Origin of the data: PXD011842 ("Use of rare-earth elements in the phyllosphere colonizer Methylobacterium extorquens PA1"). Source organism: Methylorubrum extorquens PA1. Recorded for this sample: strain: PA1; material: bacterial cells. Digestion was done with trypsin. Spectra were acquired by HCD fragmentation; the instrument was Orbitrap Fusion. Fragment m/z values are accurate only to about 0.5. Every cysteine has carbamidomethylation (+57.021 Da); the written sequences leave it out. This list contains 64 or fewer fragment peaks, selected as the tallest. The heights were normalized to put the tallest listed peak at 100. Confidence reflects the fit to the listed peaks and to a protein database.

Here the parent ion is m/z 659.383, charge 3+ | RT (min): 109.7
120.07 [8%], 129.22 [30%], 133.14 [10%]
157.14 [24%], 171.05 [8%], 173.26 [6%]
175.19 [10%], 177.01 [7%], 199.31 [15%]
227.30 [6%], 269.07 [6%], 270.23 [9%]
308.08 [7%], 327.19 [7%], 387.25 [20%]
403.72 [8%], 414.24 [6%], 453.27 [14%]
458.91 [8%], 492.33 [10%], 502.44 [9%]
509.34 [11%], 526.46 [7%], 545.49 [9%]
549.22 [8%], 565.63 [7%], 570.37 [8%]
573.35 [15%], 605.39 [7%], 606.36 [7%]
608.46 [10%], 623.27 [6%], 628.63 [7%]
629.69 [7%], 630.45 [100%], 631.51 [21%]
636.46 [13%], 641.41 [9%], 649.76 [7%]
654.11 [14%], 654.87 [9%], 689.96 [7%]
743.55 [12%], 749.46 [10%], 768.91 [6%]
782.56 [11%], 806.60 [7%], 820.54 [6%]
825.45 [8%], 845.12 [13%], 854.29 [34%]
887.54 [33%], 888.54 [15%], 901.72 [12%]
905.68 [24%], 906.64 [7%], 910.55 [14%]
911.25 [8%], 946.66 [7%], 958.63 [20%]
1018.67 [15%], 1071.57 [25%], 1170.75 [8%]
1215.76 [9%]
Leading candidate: [Carbamyl]-LIGSLAAHVLAGSLGADIVR
Certainty: likely, 80%
Other candidates: none of these (unlikely, 20%)
Precursor neutral mass: 1975.127 Da
Fragment annotation:
120.07 [8%] ?, 129.22 [30%] a1, 133.14 [10%] ?
157.14 [24%] b1, 171.05 [8%] ?, 173.26 [6%] ?
175.19 [10%] y1, 177.01 [7%] ?, 199.31 [15%] ?
227.30 [6%] ?, 269.07 [6%] ?, 270.23 [9%] b2
308.08 [7%] ?, 327.19 [7%] b3, 387.25 [20%] y3
403.72 [8%] b8^2, 414.24 [6%] b4, 453.27 [14%] b9^2
458.91 [8%] ?, 492.33 [10%] ?, 502.44 [9%] y4
509.34 [11%] b5-H2O, 526.46 [7%] ?, 545.49 [9%] b11^2
549.22 [8%] ?, 565.63 [7%] ?, 570.37 [8%] ?
573.35 [15%] y5, 605.39 [7%] ?, 606.36 [7%] ?
608.46 [10%] b13-H2O^2, 623.27 [6%] ?, 628.63 [7%] ?
629.69 [7%] ?, 630.45 [100%] y6, 631.51 [21%] y6 iso1
636.46 [13%] ?, 641.41 [9%] ?, 649.76 [7%] ?
654.11 [14%] ?, 654.87 [9%] ?, 689.96 [7%] y14^2
743.55 [12%] y7, 749.46 [10%] ?, 768.91 [6%] ?
782.56 [11%] ?, 806.60 [7%] b8, 820.54 [6%] ?
825.45 [8%] y17^2, 845.12 [13%] y18-H2O^2, 854.29 [34%] y18^2
887.54 [33%] y9, 888.54 [15%] y9 iso1, 901.72 [12%] b19^2 or y19-H2O^2
905.68 [24%] b9, 906.64 [7%] b9 iso1, 910.55 [14%] y19^2
911.25 [8%] ?, 946.66 [7%] ?, 958.63 [20%] y10
1018.67 [15%] b10, 1071.57 [25%] ?, 1170.75 [8%] y12
1215.76 [9%] b13-H2O